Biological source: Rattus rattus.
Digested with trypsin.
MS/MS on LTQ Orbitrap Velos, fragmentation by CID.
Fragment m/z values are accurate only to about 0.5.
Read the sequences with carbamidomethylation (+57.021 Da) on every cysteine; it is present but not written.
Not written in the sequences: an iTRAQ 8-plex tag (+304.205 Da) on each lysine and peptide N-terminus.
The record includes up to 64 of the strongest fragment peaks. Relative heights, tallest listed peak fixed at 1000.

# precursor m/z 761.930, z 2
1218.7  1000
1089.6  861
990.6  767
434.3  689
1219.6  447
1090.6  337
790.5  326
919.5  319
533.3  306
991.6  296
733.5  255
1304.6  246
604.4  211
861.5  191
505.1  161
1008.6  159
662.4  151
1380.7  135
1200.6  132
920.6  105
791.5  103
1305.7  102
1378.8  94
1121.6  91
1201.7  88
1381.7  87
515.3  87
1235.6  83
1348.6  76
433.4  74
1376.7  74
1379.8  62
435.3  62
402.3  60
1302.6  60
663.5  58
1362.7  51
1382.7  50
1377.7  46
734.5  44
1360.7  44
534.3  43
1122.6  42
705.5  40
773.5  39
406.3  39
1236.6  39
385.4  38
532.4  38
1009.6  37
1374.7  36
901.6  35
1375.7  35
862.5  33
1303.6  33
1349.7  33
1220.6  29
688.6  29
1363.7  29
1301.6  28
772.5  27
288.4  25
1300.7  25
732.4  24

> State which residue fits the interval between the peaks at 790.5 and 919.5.
The gap comes to 129.0. The residue that fits is glutamate (E), residue mass 129.0.

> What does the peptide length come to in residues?
10 residues.

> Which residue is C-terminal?
The residue is arginine (R).

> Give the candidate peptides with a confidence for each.
#1 EVAEQFLNIR, probability 99%

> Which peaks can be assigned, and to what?
y2 288.4
y3 402.3
a1 406.3
b1 434.3
b1+i 435.3
y4 or b2-H2O 515.3
b2 533.3
b2+i 534.3
b3 604.4
y5 662.4
y5+i 663.5
a4 705.5
b4 733.5
b4+i 734.5
y6-H2O 772.5
y6-NH3 773.5
y6 790.5
y6+i 791.5
b5 861.5
b5+i 862.5
y7-H2O 901.6
y7 919.5
y7+i 920.6
y8 990.6
y8+i 991.6
b6 1008.6
b6+i 1009.6
y9 1089.6
y9+i 1090.6
b7 1121.6
b7+i 1122.6
b8-NH3 1218.7
b8-NH3+i 1219.6
b8 1235.6
b8+i 1236.6